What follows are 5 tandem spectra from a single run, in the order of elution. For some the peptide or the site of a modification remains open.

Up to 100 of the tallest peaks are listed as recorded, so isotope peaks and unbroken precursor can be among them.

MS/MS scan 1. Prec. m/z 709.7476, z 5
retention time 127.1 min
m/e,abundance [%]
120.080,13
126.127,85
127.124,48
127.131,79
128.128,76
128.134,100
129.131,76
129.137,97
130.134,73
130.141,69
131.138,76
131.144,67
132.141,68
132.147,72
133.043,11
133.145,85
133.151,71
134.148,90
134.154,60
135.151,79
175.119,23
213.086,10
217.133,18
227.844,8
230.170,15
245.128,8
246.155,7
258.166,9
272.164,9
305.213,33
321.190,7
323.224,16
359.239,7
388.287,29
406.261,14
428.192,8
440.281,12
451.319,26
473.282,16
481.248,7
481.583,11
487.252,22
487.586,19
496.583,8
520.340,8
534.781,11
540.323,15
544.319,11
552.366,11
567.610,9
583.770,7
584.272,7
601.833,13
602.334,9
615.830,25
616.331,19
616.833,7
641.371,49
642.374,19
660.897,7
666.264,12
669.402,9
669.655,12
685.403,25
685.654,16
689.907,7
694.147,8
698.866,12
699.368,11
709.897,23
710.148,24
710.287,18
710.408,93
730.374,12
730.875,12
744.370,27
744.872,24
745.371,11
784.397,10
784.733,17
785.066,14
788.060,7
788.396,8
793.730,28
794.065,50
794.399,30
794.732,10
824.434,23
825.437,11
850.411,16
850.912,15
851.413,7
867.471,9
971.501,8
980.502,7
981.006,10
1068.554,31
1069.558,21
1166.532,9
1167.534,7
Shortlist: {"[TMTpro]-THTGERPFPC[Carbamidomethyl]PDC[Carbamidomethyl]SK[TMTpro]PFNS[Phospho]PANLAR": 0.99}
Peak identities: 120.080 Imm-F, 126.127 tag reporter, 127.124 tag reporter, 127.131 tag reporter, 128.128 tag reporter, 128.134 tag reporter, 129.131 tag reporter, 129.137 tag reporter, 130.134 tag reporter, 130.141 tag reporter, 131.138 tag reporter, 131.144 tag reporter, 132.141 tag reporter, 132.147 tag reporter, 133.043 Imm-C(cam), 133.145 tag reporter, 133.151 tag reporter, 134.148 tag reporter, 134.154 tag reporter, 135.151 tag reporter, 175.119 y1, 246.155 y2, 272.164 b2^2, 305.213 whole tag, 321.190 y6^2, 359.239 y3, 406.261 b1, 473.282 y4, 496.583 b10^3, 534.781 y10-H3PO4^2, 544.319 y5, 583.770 y10^2, 584.272 y10^2 iso1, 615.830 b8^2, 616.331 b8^2 iso1, 616.833 b8^2 iso2, 641.371 y6, 642.374 y6 iso1, 744.370 b10^2, 744.872 b10^2 iso1, 745.371 b10^2 iso2, 793.730 b15^3, 794.065 b15^3 iso1, 794.399 b15^3 iso2, 794.732 b15^3 iso3, 824.434 y8-H3PO4, 825.437 y8-H3PO4 iso1, 850.411 b12^2, 850.912 b12^2 iso1, 851.413 b12^2 iso2, 971.501 y9-H3PO4, 980.502 y15-H3PO4^2, 981.006 y15-H3PO4^2 iso1, 1068.554 y10-H3PO4, 1069.558 y10-H3PO4 iso1, 1166.532 y10, 1167.534 y10 iso1

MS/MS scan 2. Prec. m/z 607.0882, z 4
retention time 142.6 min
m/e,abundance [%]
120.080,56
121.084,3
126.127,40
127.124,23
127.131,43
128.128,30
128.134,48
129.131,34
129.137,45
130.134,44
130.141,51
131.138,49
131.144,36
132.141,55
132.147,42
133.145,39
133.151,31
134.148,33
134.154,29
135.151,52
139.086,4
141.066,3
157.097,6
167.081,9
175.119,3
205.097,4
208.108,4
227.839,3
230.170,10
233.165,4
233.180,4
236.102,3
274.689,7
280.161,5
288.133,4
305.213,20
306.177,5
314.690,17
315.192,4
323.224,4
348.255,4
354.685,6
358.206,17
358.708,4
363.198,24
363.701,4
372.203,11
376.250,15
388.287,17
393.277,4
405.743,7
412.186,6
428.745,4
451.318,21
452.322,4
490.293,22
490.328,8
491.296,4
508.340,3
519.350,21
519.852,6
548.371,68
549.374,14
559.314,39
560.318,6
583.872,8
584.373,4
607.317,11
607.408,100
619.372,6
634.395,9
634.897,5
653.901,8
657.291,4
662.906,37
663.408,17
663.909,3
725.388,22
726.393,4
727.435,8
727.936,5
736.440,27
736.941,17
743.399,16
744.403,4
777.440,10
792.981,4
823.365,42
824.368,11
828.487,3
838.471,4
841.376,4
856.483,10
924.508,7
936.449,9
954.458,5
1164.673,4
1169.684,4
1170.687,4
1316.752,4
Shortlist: {"[TMTpro]-ANS[Phospho]PSLFGTEGK[TMTpro]PK[TMTpro]": 0.99}
Peak identities: 120.080 Imm-F, 121.084 Imm-F iso1, 126.127 tag reporter, 127.124 tag reporter, 127.131 tag reporter, 128.128 tag reporter, 128.134 tag reporter, 129.131 tag reporter, 129.137 tag reporter, 130.134 tag reporter, 130.141 tag reporter, 131.138 tag reporter, 131.144 tag reporter, 132.141 tag reporter, 132.147 tag reporter, 133.145 tag reporter, 133.151 tag reporter, 134.148 tag reporter, 134.154 tag reporter, 135.151 tag reporter, 205.097 internal FG, 274.689 y2^2, 305.213 whole tag, 348.255 a1, 376.250 b1, 451.318 y1, 452.322 y1 iso1, 490.293 b2, 490.328 internal GK[TMTpro], 491.296 b2 iso1, 519.350 y4^2, 519.852 y4^2 iso1, 548.371 y2, 549.374 y2 iso1, 559.314 b3-H3PO4, 560.318 b3-H3PO4 iso1, 583.872 y5^2, 584.373 y5^2 iso1, 619.372 internal EGK[TMTpro], 634.395 y6^2, 634.897 y6^2 iso1, 653.901 y7-H2O^2, 657.291 b3, 662.906 y7^2, 663.408 y7^2 iso1, 663.909 y7^2 iso2, 727.435 y8-H2O^2, 727.936 y8-H2O^2 iso1, 736.440 y8^2, 736.941 y8^2 iso1, 743.399 b5-H3PO4, 744.403 b5-H3PO4 iso1, 792.981 y9^2, 823.365 b5-H2O, 824.368 b5-H2O iso1, 841.376 b5, 856.483 b6-H3PO4, 936.449 b6-H2O, 954.458 b6

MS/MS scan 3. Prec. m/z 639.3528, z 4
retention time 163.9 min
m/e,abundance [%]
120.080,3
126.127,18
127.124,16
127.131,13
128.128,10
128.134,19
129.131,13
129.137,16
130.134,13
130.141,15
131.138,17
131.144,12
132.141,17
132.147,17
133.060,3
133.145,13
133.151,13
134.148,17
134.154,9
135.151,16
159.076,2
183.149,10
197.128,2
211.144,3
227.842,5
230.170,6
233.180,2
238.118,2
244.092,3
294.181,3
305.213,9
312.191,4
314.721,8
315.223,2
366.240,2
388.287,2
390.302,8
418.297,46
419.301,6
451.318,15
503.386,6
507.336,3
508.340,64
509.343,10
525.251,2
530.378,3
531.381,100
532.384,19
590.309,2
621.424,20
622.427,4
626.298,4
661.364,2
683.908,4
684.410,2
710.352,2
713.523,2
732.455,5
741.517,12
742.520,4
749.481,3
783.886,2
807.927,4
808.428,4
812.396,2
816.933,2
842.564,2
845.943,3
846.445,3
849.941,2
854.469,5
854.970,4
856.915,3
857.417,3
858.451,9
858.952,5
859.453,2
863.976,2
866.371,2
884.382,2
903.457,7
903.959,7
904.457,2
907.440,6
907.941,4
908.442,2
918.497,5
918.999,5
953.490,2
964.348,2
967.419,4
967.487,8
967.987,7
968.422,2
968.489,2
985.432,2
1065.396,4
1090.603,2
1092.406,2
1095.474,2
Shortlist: {"[TMTpro]-LIPITGGNARS[Phospho]PEDQLGK[TMTpro]": 0.99}
Peak identities: 126.127 tag reporter, 127.124 tag reporter, 127.131 tag reporter, 128.128 tag reporter, 128.134 tag reporter, 129.131 tag reporter, 129.137 tag reporter, 130.134 tag reporter, 130.141 tag reporter, 131.138 tag reporter, 131.144 tag reporter, 132.141 tag reporter, 132.147 tag reporter, 133.145 tag reporter, 133.151 tag reporter, 134.148 tag reporter, 134.154 tag reporter, 135.151 tag reporter, 159.076 internal TG, 183.149 internal IP-CO, 211.144 internal IP, 244.092 internal DQ, 294.181 internal PIT-H2O, 305.213 whole tag, 312.191 internal PIT, 390.302 a1, 418.297 b1, 419.301 b1 iso1, 451.318 y1, 503.386 a2, 508.340 y2, 509.343 y2 iso1, 531.381 b2, 532.384 b2 iso1, 621.424 y3, 622.427 y3 iso1, 683.908 b11-H3PO4^2, 684.410 b11-H3PO4^2 iso1, 713.523 a4, 732.455 y4-NH3, 741.517 b4, 742.520 b4 iso1, 749.481 y4, 807.927 y13-H3PO4^2, 808.428 y13-H3PO4^2 iso1, 842.564 b5, 845.943 b13^2, 846.445 b13^2 iso1, 854.469 b14-H3PO4^2, 854.970 b14-H3PO4^2 iso1, 856.915 y13^2, 857.417 y13^2 iso1, 858.451 y14-H3PO4^2, 858.952 y14-H3PO4^2 iso1, 859.453 y14-H3PO4^2 iso2, 903.457 b14^2, 903.959 b14^2 iso1, 904.457 b14^2 iso2, 907.440 y14^2, 907.941 y14^2 iso1, 908.442 y14^2 iso2, 918.497 b15-H3PO4^2, 918.999 b15-H3PO4^2 iso1, 967.487 b15^2, 967.987 b15^2 iso1, 968.489 b15^2 iso2, 1090.603 y7

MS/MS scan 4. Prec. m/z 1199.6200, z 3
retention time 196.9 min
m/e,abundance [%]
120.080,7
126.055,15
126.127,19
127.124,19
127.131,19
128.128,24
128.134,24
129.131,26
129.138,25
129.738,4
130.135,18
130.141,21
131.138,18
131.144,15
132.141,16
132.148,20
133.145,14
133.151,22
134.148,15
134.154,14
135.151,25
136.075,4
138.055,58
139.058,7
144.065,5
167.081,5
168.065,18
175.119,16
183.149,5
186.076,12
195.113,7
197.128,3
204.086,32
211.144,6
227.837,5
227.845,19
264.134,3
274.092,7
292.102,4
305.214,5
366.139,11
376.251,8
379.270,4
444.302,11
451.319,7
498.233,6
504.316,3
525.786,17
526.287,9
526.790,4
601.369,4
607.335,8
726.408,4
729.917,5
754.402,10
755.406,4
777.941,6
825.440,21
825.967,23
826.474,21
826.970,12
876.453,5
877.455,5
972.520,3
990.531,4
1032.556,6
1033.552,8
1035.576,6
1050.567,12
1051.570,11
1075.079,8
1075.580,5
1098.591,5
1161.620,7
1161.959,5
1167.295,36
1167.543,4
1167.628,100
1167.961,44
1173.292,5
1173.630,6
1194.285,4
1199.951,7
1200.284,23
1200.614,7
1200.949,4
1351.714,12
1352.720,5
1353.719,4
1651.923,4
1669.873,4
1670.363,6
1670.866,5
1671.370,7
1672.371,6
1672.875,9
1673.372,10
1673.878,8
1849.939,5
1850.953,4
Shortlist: {"[TMTpro]-ASGSFAPISQTPPSFS[Phospho]PPPPLVPPAPEDLRR": 0.70, "[TMTpro]-ASGSFAPISQTPPS[Phospho]FSPPPPLVPPAPEDLRR": 0.15}
Peak identities (top candidate): 120.080 Imm-F, 126.127 tag reporter, 127.124 tag reporter, 127.131 tag reporter, 128.128 tag reporter, 128.134 tag reporter, 129.131 tag reporter, 129.138 tag reporter, 130.135 tag reporter, 130.141 tag reporter, 131.138 tag reporter, 131.144 tag reporter, 132.141 tag reporter, 132.148 tag reporter, 133.145 tag reporter, 133.151 tag reporter, 134.148 tag reporter, 134.154 tag reporter, 135.151 tag reporter, 175.119 y1, 305.214 whole tag, 376.251 b1, 444.302 y3, 504.316 internal PPPLV, 525.786 y9^2, 526.287 y9^2 iso1, 526.790 y9^2 iso2, 601.369 internal PPPPLV, 607.335 b4, 726.408 a5, 754.402 b5, 755.406 b5 iso1, 825.440 b6, 825.967 y15^2, 826.474 y15^2 iso1, 826.970 y15^2 iso2, 1032.556 y9-H2O, 1033.552 y9-H2O iso1, 1035.576 b8, 1050.567 y9, 1051.570 y9 iso1, 1351.714 b11, 1352.720 b11 iso1, 1353.719 b11 iso2

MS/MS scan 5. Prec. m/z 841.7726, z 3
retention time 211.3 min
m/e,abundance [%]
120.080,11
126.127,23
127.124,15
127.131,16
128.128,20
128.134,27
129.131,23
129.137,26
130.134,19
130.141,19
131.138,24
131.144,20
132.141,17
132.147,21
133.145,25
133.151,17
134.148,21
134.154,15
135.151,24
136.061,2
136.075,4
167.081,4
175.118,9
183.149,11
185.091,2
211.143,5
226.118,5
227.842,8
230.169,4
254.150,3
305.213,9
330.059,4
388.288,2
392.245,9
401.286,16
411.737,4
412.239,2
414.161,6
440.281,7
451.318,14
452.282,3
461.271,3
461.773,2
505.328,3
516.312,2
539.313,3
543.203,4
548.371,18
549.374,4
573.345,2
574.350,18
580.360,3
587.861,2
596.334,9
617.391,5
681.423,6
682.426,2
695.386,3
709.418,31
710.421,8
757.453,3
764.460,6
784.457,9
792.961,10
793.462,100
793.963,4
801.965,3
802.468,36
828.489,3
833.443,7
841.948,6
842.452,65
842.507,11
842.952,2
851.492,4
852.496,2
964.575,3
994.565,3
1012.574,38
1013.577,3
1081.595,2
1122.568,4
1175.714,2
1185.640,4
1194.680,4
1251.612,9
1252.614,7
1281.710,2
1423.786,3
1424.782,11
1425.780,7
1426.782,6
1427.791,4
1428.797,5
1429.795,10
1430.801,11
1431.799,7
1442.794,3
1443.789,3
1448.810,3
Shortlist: {"[TMTpro]-FSGLPSNDEPILSFS[Phospho]PK[TMTpro]": 0.98}
Peak identities: 120.080 Imm-F, 126.127 tag reporter, 127.124 tag reporter, 127.131 tag reporter, 128.128 tag reporter, 128.134 tag reporter, 129.131 tag reporter, 129.137 tag reporter, 130.134 tag reporter, 130.141 tag reporter, 131.138 tag reporter, 131.144 tag reporter, 132.141 tag reporter, 132.147 tag reporter, 133.145 tag reporter, 133.151 tag reporter, 134.148 tag reporter, 134.154 tag reporter, 135.151 tag reporter, 305.213 whole tag, 414.161 internal PSND, 451.318 y1, 452.282 b1, 461.271 internal ILSF, 539.313 b2, 543.203 internal PSNDE, 548.371 y2, 549.374 y2 iso1, 587.861 y8-H3PO4^2, 596.334 b3, 617.391 y3-H3PO4, 681.423 a4, 682.426 a4 iso1, 709.418 b4, 710.421 b4 iso1, 764.460 y4-H3PO4, 851.492 y5-H3PO4, 852.496 y5-H3PO4 iso1, 964.575 y6-H3PO4, 1122.568 b8, 1251.612 b9, 1252.614 b9 iso1

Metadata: This one is from Homo sapiens. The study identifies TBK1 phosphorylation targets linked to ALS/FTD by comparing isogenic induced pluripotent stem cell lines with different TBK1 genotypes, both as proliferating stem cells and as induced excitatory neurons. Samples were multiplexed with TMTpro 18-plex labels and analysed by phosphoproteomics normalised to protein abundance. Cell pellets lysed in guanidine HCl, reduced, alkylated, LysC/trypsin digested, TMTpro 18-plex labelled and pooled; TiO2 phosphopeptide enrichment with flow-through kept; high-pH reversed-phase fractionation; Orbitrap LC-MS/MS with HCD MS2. The sample: method: TMTpro 18-plex, Orbitrap HCD MS2. Proteins were proteolysed with trypsin. Fragmentation technique: HCD.